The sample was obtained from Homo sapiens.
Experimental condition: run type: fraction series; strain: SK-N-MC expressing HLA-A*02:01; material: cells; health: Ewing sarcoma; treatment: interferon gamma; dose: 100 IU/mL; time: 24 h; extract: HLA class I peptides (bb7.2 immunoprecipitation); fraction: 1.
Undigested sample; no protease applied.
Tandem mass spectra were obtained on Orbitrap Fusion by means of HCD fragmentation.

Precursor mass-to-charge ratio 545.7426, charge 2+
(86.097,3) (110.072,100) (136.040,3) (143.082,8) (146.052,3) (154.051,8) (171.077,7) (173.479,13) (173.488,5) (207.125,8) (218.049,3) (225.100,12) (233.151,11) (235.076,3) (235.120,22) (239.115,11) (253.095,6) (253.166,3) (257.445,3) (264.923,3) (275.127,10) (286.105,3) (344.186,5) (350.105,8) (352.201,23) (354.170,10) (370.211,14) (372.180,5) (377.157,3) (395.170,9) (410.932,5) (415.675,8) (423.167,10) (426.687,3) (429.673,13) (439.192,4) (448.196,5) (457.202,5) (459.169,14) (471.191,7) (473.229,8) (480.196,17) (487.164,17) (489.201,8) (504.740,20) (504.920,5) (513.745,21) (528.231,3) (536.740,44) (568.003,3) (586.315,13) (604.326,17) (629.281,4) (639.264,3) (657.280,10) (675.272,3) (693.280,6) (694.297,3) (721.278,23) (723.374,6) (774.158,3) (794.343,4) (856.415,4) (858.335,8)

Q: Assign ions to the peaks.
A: 86.097 -> imm(L/I), 110.072 -> imm(H), 171.077 -> b_2-CH4SO, 207.125 -> internal HP-CO, 225.100 -> internal DH-CO, 233.151 -> y_2, 235.076 -> b_2, 235.120 -> internal HP, 239.115 -> internal HT, 253.095 -> internal DH, 275.127 -> internal HH, 286.105 -> b_3-CH4SO, 350.105 -> b_3, 352.201 -> y_3-H2O, 370.211 -> y_3, 372.180 -> internal HPH, 423.167 -> b_4-CH4SO, 429.673 -> b_7++, 459.169 -> a_4, 471.191 -> b_8-H2O++, 473.229 -> internal PHHT, 480.196 -> b_8++, 487.164 -> b_4, 513.745 -> p-CH4SO++, 536.740 -> p-H2O++, 586.315 -> y_5-H2O, 604.326 -> y_5, 657.280 -> b_6-CH4SO, 693.280 -> a_6, 721.278 -> b_6, 723.374 -> y_6-H2O, 794.343 -> b_7-CH4SO, 856.415 -> y_7, 858.335 -> b_7

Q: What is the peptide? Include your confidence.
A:
1) SM(ox)DHPHHTL 99%